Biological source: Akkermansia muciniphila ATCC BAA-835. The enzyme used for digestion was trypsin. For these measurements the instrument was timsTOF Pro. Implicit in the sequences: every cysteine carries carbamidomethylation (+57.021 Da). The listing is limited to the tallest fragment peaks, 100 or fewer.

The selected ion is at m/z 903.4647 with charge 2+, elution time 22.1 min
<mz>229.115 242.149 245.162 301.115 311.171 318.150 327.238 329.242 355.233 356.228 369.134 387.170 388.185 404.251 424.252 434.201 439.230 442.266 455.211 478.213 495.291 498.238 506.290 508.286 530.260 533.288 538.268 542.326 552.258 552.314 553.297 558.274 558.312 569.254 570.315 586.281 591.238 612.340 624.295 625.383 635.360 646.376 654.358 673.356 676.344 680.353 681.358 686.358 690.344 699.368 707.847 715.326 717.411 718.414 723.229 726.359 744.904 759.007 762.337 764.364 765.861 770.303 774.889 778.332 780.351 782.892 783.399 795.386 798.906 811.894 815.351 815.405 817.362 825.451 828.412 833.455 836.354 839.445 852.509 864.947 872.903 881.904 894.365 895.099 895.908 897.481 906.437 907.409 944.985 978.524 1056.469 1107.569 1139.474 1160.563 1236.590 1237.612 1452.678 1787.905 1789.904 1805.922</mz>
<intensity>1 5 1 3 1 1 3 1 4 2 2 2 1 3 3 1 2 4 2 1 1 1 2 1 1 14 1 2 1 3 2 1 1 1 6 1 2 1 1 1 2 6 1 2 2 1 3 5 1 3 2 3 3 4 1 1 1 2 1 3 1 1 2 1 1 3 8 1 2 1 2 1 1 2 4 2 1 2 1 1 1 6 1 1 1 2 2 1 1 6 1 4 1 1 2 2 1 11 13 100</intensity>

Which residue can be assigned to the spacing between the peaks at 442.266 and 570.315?
Measured gap 128.049 versus residue mass 128.059: a match to glutamine (Q).

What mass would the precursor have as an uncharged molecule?
Neutral mass: 1804.915 Da; formula: (m/z − 1.00728) × 2.

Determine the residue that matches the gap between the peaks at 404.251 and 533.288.
Difference 129.037, in line with glutamate (E) (residue mass 129.043).

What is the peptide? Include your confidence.
AGLLSQEEFNAIESGLK - 0.99

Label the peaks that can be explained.
404.251,y4
533.288,y5
646.376,y6
717.411,y7
978.524,y9
1107.569,y10
1236.590,y11
726.359,y13(2+)
782.892,y14(2+)
839.445,y15(2+)
242.149,b3
355.233,b4
442.266,b5
570.315,b6
699.368,b7
828.412,b8
1160.563,b11
424.252,b5-H2O
552.314,b6-H2O
553.297,b6-NH3
681.358,b7-H2O
327.238,a4
542.326,a6
1805.922,p

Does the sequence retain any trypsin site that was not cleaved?
The peptide contains none.

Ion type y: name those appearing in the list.
y4, y5, y6, y7, y9, y10, y11, y13, y14 and y15.

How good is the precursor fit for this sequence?
Theoretical m/z = 903.4676, thus error = -3.2 ppm.